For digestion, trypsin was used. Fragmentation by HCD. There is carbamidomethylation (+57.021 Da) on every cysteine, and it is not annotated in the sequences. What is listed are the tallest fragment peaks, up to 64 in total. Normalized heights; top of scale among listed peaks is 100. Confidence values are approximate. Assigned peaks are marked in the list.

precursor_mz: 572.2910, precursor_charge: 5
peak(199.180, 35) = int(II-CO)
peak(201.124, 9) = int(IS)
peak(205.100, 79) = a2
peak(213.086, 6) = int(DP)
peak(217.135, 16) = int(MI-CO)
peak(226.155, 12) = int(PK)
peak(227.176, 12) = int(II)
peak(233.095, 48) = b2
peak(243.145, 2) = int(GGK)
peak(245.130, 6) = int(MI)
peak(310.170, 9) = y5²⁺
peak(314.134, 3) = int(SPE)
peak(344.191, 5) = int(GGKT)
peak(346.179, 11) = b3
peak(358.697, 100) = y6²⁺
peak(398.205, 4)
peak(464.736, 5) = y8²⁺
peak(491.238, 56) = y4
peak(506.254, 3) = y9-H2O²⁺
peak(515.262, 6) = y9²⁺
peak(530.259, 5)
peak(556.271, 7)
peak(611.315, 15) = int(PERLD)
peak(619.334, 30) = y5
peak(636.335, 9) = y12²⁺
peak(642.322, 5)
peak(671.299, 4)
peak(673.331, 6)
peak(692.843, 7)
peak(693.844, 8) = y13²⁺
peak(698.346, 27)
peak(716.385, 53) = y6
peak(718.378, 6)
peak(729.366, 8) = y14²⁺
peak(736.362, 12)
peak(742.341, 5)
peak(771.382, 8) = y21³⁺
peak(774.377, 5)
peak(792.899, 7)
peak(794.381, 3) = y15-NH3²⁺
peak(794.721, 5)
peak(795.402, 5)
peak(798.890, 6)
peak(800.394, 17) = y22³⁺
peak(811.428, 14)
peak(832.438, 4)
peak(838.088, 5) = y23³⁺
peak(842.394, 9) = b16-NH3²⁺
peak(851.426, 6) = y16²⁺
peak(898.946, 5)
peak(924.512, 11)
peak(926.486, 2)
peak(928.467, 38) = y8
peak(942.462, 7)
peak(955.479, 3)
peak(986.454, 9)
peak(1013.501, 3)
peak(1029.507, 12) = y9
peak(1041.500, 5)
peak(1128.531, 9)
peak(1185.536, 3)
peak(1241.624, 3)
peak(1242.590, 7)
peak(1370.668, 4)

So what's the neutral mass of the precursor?
2856.419 Da, i.e. (m/z − 1.00728) × 5.

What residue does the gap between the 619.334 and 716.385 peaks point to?
Observed 97.051, residue mass 97.053, matched to proline (P).

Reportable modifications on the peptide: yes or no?
None to report.

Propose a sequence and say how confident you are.
TMIISPERLDPFADGGKTPDPKMNAR [very high]

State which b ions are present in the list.
b2 and b3.

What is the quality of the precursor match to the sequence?
Error -2.7 ppm vs. calculated m/z 572.2925.